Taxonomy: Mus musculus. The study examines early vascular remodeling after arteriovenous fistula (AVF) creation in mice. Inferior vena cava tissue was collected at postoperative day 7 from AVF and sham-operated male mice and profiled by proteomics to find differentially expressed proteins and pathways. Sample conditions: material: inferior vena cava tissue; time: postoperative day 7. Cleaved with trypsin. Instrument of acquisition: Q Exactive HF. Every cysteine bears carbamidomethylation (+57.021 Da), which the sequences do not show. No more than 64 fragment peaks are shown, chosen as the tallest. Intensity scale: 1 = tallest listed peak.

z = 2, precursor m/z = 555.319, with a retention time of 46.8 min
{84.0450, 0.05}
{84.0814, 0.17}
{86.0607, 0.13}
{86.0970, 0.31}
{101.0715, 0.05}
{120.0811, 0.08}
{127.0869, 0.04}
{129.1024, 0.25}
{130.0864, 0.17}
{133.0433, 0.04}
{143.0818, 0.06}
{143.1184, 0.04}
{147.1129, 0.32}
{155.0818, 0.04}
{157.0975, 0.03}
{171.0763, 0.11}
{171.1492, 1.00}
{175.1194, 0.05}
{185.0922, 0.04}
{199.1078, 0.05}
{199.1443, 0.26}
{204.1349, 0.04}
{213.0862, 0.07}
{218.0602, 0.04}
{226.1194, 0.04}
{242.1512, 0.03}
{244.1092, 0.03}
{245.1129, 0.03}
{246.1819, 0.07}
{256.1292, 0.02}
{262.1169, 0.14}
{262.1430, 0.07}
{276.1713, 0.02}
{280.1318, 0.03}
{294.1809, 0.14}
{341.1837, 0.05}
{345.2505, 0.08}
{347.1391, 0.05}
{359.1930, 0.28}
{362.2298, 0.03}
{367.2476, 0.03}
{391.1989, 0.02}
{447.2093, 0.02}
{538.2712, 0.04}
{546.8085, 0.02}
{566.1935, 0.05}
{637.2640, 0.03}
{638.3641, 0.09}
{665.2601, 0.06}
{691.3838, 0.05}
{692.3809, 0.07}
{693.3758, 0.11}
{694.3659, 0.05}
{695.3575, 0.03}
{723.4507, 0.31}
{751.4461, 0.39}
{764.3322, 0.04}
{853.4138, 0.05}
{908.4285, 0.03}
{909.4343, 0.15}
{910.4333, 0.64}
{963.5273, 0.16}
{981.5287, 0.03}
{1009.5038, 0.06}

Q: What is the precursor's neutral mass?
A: The value is 1108.623 Da, the product of (m/z − 1.00728) and 2.

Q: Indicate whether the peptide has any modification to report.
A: No.

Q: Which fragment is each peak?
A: 84.0814 (imm. K-NH3), 86.0970 (imm. L/I), 129.1024 (y1-H2O), 130.0864 (y1-NH3), 147.1129 (y1), 245.1129 (y2-NH3), 262.1430 (y2), 276.1713 (b5++), 341.1837 (y3-H2O), 359.1930 (y3), 367.2476 (b3), 546.8085 (parent-NH3++), 638.3641 (b6), 723.4507 (a7), 751.4461 (b7), 963.5273 (b9)

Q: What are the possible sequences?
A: LPRPSSLPDK [confident]

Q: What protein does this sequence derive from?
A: Fermitin family homolog 3 (Fermt3, Q8K1B8), residues 213 to 222.